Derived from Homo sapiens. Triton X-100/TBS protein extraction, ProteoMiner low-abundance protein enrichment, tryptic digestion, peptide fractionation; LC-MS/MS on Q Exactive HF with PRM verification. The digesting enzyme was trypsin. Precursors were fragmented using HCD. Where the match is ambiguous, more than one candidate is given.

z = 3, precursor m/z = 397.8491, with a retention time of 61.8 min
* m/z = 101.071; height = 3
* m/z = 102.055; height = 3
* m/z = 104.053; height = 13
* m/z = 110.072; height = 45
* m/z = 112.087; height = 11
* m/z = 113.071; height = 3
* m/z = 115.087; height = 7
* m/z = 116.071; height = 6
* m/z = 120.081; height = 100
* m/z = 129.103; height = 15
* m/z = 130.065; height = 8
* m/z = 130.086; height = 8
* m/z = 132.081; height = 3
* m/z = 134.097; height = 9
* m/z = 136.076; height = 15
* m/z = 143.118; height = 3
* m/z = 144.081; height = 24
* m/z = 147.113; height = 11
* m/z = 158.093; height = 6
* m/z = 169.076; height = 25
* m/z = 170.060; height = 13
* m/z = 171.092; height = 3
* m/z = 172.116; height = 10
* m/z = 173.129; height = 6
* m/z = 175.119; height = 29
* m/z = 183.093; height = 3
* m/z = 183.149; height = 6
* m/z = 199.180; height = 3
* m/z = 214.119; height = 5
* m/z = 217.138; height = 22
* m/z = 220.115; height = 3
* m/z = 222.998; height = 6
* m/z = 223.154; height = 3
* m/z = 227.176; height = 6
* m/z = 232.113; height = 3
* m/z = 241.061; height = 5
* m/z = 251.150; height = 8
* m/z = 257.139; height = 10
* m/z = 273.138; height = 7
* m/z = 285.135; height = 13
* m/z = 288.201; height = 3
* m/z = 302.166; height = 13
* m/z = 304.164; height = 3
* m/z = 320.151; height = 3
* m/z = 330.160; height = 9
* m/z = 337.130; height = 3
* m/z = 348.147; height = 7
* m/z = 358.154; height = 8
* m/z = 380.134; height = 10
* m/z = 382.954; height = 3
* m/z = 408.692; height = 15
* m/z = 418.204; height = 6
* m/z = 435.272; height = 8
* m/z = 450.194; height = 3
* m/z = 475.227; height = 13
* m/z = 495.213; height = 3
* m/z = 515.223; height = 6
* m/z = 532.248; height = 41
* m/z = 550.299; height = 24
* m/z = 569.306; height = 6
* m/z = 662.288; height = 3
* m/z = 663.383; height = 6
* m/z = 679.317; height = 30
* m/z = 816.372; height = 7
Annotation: y1+ +R (175.119), y2+ +E (304.164), y3+ +N (418.204), y4+ +G (475.227), y5+ +G (532.248), y6+ +F (679.317), y7+ +H (816.372), y7++ (408.692), y1-NH3+ (158.093), y5-NH3+ (515.223), y6-NH3+ (662.288), b2-H2O+ (358.154), b3-H2O+ (495.213), internal HF-CO (257.139), internal HF (285.135), immonium E (102.055), immonium H (110.072), immonium R-NH3 (112.087), immonium F (120.081)
Candidate: [Acetyl]-FWHFGGNER
Certainty: near certain
Mass error: -0.2 ppm
Share of listed intensity explained: 49%
Bonds covered: 7 of 8
Protein match: Glycine N-acyltransferase (GLYAT, Q6IB77)
Location: 184-192